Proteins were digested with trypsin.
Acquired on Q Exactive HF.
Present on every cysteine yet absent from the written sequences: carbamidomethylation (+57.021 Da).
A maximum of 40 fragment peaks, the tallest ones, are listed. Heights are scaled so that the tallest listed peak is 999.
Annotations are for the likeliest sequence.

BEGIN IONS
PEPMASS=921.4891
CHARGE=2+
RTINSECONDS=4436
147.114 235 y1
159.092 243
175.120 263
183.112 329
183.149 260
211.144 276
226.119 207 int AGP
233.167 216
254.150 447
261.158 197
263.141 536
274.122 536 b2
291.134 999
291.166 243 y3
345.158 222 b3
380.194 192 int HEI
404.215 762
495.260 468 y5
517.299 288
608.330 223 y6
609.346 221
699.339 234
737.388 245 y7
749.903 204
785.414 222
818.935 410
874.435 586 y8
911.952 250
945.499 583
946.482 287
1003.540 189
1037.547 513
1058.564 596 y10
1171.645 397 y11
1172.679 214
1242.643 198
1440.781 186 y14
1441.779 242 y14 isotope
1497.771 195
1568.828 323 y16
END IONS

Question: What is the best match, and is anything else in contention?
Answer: ICAGPTALLAHEIGFGSK 0.99

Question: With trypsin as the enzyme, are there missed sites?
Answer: No, none.

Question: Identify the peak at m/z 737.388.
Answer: m/z 737.388 is labelled y7, which refers to the last 7 residues (EIGFGSK), charge 1+.

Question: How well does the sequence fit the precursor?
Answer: With a calculated m/z of 921.4826, the error comes to +7.1 ppm.